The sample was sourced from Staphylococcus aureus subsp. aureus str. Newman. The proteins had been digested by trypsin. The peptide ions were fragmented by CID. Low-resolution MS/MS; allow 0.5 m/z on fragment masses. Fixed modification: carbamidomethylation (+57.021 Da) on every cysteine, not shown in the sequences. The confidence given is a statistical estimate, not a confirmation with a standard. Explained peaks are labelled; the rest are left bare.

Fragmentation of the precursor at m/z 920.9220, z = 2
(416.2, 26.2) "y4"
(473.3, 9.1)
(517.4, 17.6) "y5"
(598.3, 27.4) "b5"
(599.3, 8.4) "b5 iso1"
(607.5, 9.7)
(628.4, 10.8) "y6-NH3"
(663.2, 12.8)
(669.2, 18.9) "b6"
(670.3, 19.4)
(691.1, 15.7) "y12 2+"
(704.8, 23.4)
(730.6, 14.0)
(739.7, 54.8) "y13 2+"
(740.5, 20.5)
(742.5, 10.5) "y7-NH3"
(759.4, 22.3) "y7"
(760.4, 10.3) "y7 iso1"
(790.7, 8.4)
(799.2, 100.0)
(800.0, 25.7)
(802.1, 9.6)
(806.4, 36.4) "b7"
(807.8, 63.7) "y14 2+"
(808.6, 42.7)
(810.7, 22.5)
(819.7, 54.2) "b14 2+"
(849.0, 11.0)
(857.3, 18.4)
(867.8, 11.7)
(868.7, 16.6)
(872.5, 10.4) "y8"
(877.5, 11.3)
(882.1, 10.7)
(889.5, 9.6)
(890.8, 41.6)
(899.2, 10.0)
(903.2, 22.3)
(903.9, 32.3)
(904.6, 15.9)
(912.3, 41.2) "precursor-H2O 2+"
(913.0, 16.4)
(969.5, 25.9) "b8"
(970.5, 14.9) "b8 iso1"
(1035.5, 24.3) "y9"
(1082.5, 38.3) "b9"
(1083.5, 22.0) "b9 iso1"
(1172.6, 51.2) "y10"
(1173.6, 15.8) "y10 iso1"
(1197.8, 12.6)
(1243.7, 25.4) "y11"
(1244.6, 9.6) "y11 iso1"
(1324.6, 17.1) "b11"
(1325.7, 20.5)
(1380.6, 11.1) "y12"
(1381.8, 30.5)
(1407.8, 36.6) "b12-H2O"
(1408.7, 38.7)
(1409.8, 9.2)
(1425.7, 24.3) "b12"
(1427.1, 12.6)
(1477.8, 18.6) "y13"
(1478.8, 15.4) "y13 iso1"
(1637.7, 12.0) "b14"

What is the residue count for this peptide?
Residue count: 16.

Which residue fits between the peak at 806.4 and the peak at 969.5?
gap=163.1; residue=tyrosine (Y); residue mass=163.1

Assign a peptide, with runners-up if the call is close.
[Gln->pyro-Glu]-QDHPHAHYINQTPDGK (99%)

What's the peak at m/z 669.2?
It is b6 at m/z 669.2: the first 6 residues (QDHPHA), charge 1+.

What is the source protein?
Uncharacterized protein SAV1921 (SAV1921, Q99SW6), residues 141 to 156.

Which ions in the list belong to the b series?
b5, b6, b7, b8, b9, b11, b12 and b14.

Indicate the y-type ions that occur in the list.
y4, y5, y7, y8, y9, y10, y11, y12, y13 and y14.